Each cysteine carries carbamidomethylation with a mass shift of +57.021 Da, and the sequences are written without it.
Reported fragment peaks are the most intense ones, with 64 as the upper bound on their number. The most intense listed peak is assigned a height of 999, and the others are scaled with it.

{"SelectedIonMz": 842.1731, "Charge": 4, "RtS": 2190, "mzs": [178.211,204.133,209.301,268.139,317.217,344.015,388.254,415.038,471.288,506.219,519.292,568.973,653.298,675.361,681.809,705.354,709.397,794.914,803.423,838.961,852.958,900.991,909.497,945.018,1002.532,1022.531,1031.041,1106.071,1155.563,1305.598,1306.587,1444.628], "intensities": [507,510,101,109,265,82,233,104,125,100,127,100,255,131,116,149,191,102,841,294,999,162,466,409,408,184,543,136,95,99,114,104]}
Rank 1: QRPIVDAGQRVEAGQVIADGPCTQNGEMALGK (highly likely)
Mods: only the fixed ones; Error: +0.5 ppm; Matched intensity: 78%; Backbone bonds with an ion: 13 of 31; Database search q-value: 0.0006; From protein: DNA-directed RNA polymerase subunit beta (rpoB, P60281); Protein positions: 677-708; Taxon: Mycolicibacterium smegmatis; Neutral mass: 3364.663 Da; Specificity: one end was not made by the enzyme; Residues the ladder does not order: Q1-D6, A7-E12, A13-Q15, P21-N25, G26-E27, G31-K32
Explained peaks:
ion	m/z
y2	204.133
b2-NH3	268.139
y3	317.217
y4	388.254
y5	519.292
b16+++	568.973
y12++	653.298
b12++	675.361
y13++	681.809
y7	705.354
b6	709.397
b15-NH3++	794.914
b15++	803.423
b16++	852.958
b17-NH3++	900.991
b17++	909.497
b18++	945.018
b19++	1002.532
b20-NH3++	1022.531
b20++	1031.041
y12	1305.598

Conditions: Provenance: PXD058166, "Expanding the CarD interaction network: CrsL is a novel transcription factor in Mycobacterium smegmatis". The sample derives from Mycolicibacterium smegmatis. Conditions of this sample: material: cells; genotype: CarD-FLAG; treatment: anhydrotetracycline induction; dose: 1 ng/mL anhydrotetracycline; time: exponential phase (6 h); medium: Middlebrook 7H9 with 0.2% glycerol and 0.05% Tween 80; extract: anti-FLAG immunoprecipitation eluate. The sample was digested using trypsin. Spectra were acquired by HCD fragmentation; the instrument was Orbitrap Fusion Lumos.